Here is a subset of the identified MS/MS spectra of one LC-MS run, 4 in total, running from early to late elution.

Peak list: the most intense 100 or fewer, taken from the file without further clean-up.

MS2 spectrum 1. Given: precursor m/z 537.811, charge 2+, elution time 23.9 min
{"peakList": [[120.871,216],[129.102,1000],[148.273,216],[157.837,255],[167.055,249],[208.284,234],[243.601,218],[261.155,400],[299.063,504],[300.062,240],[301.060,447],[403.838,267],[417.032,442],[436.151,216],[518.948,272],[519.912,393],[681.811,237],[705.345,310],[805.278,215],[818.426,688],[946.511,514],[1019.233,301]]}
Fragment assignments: 129.102: y1-H2O | 818.426: y7 | 946.511: y8 | 261.155: y2 | 705.345: y6
Possible peptides:
1. KKIDSLENK	high

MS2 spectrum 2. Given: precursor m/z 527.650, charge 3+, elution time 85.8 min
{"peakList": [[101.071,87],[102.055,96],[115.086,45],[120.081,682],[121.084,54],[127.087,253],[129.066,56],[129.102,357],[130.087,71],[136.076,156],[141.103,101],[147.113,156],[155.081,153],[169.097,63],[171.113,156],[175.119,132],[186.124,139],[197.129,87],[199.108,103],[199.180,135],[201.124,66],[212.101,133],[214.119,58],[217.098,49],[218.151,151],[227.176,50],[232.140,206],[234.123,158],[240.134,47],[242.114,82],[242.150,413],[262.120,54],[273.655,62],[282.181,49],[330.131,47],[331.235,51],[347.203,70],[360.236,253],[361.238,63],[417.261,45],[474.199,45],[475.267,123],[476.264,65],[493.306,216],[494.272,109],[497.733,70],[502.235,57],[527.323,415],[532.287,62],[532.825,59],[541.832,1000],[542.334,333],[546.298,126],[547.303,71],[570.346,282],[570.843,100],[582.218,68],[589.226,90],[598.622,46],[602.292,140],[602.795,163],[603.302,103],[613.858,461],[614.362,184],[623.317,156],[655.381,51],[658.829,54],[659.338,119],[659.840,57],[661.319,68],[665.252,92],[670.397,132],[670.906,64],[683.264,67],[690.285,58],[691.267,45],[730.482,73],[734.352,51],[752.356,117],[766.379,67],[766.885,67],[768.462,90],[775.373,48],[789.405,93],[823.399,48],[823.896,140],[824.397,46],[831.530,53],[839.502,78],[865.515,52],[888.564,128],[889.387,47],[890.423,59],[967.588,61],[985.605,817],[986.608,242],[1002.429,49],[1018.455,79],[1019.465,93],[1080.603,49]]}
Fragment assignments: 541.832: y11²⁺ | 985.605: y10 | 613.858: y13²⁺ | 242.150: b3 | 129.102: y1-H2O | 542.334: y11²⁺ iso1 | 570.346: y12²⁺ | 986.608: y10 iso1 | 493.306: y10²⁺ | 614.362: y13²⁺ iso1 | 147.113: y1 | 218.151: y2 | 670.397: y14²⁺ | 570.843: y12²⁺ iso1 | 101.071: a2 | 242.114: int SGP | 730.482: y7 | 130.087: y1-NH3 | 201.124: y2-NH3 | 967.588: y10-H2O | 532.825: y11-H2O²⁺ | 129.066: b2 | 831.530: y8 | 331.235: y3
Possible peptides:
1. GAILSGPPGTGKTLLAK	very high

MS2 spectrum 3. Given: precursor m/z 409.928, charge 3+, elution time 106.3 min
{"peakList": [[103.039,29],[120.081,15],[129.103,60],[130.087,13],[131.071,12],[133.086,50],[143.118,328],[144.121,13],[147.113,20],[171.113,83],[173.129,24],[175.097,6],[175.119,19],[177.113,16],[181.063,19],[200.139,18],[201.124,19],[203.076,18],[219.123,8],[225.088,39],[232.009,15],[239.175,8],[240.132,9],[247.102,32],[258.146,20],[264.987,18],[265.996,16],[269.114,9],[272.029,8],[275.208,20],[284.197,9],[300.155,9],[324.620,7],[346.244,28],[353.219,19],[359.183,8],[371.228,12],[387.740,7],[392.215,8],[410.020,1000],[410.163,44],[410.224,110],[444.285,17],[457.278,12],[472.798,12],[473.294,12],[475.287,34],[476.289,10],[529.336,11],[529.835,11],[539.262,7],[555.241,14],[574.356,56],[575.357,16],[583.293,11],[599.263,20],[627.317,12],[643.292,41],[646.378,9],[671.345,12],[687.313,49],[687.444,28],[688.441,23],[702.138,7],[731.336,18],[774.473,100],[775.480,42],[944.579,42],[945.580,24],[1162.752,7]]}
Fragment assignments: 143.118: a2 | 774.473: y7 | 171.113: b2 | 129.103: y1-H2O | 574.356: y5 | 944.579: y9 | 775.480: y7 iso1 | 475.287: y4 | 687.444: y6 | 346.244: y3 | 173.129: int LS-CO | 945.580: y9 iso1 | 688.441: y6 iso1 | 258.146: int GLS | 275.208: y2 | 147.113: y1 | 201.124: int LS | 200.139: int AK | 444.285: y8²⁺ | 575.357: y5 iso1 | 130.087: y1-NH3 | 144.121: a2 iso1 | 472.798: y9²⁺ | 371.228: int LGLS | 457.278: y4-H2O | 529.336: y10²⁺ | 529.835: y10²⁺ iso1 | 476.289: y4 iso1 | 300.155: int VEA | 284.197: b3 | 240.132: int GLS-H2O | 387.740: y7²⁺
Possible peptides:
1. GLLGLSLVEAKK	very high

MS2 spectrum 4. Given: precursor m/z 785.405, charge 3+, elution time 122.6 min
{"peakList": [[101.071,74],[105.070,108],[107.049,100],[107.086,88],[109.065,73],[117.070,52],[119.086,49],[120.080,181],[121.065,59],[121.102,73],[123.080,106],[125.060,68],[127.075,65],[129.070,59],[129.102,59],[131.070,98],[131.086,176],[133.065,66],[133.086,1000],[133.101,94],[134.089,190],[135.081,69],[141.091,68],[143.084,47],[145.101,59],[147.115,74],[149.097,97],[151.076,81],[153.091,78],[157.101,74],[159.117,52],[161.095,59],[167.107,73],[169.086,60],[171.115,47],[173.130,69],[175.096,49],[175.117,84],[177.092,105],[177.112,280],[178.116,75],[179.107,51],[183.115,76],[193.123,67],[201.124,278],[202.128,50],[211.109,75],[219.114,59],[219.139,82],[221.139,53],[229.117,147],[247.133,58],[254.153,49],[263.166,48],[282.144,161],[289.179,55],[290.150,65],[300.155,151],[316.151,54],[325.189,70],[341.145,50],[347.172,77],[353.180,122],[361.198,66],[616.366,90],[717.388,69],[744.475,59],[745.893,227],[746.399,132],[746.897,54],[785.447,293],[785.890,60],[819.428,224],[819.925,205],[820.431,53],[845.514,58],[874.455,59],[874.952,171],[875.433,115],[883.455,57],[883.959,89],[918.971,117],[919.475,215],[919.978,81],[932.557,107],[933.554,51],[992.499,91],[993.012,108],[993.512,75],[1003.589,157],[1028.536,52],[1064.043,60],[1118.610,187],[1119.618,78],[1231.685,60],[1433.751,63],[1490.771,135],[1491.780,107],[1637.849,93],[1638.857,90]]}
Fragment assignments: 201.124: a2 | 745.893: y14²⁺ | 819.428: y15²⁺ | 919.475: y17²⁺ iso1 | 819.925: y15²⁺ iso1 | 1118.610: y10 | 120.080: imm. F | 874.952: y16-NH3²⁺ | 282.144: b3-H2O | 1003.589: y9 | 300.155: b3 | 229.117: b2 | 1490.771: y14 | 746.399: y14²⁺ iso1 | 353.180: b4-H2O | 918.971: y17²⁺ | 1491.780: y14 iso1 | 932.557: y8 | 1637.849: y15 | 992.499: y18²⁺ | 1638.857: y15 iso1 | 616.366: y5 | 883.959: y16²⁺ iso1 | 175.117: y1 | 919.978: y17²⁺ iso2 | 1119.618: y10 iso1 | 347.172: int FAQ | 211.109: b2-H2O | 101.071: imm. Q | 717.388: y13²⁺ | 290.150: int AAF | 1433.751: y13 | 1231.685: y11 | 874.455: y16-H2O²⁺ | 744.475: y6 | 845.514: y7 | 883.455: y16²⁺ | 746.897: y14²⁺ iso2 | 820.431: y15²⁺ iso2 | 933.554: y8 iso1 | 202.128: a2 iso1
Possible peptides:
1. EVAAFAQFGSDLDASTKQTLVR	very high

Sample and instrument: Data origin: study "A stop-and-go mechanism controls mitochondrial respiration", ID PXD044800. Organism of origin: Saccharomyces cerevisiae. Recorded for this sample: material: mitochondria. Digestion was done with trypsin. The mass spectrometer used for acquisition was Orbitrap Exploris 480.